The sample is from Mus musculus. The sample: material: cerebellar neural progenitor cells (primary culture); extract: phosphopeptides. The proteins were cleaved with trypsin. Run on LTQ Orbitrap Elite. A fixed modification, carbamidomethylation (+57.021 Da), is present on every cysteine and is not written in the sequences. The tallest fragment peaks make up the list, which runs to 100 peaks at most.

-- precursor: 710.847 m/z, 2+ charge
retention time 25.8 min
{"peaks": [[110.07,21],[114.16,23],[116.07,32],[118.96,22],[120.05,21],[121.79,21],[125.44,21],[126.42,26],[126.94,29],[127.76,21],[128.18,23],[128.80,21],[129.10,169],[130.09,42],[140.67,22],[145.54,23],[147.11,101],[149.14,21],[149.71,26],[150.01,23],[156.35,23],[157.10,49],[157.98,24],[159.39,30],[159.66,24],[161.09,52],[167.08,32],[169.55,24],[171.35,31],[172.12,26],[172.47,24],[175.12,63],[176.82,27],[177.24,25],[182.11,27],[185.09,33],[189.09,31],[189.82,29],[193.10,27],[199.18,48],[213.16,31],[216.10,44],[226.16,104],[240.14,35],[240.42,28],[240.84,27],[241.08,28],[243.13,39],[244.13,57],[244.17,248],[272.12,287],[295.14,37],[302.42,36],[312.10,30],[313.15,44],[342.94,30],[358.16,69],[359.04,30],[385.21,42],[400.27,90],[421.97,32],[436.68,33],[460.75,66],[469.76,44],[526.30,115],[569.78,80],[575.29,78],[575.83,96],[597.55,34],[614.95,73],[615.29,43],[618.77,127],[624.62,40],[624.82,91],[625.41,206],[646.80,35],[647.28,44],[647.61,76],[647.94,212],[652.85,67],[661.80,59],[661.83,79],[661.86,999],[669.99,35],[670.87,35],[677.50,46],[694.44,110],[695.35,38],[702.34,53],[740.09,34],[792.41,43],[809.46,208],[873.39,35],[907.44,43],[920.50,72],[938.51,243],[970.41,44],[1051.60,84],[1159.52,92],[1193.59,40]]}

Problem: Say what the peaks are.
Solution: y1 at 147.11; y2 at 244.17; y3 at 400.27; y5 at 625.41; y6 at 792.41; y7 at 907.44; y9++ at 575.29; y10++ at 624.82; b3 at 272.12; b4 at 385.21; y1-H2O at 129.10; y1-NH3 at 130.09; y2-H2O at 226.16; y6-H3PO4 at 694.44; y7-H3PO4 at 809.46; y8-H3PO4 at 938.51; y8-H3PO4++ at 469.76; y9-H3PO4 at 1051.60; y9-H3PO4++ at 526.30; y10-H3PO4++ at 575.83; b10-H2O at 1159.52; a3 at 244.13; precursor-H3PO4++ at 661.86; precursor-NH3++ at 702.34; int VL at 213.16; int LE at 243.13; int LED at 358.16

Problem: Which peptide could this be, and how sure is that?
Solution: {"GDVLEDS[Phospho]PKRPK": "99%"}

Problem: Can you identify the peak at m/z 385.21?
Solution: The ion observed at m/z 385.21 is b4. It represents the first 4 residues (GDVL), charge 1+.

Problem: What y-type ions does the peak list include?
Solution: y1, y2, y3, y5, y6, y7, y9 and y10.

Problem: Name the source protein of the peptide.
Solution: Hepatoma-derived growth factor (Hdgf, P51859), residues 159 to 170.

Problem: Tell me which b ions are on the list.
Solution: b3 and b4.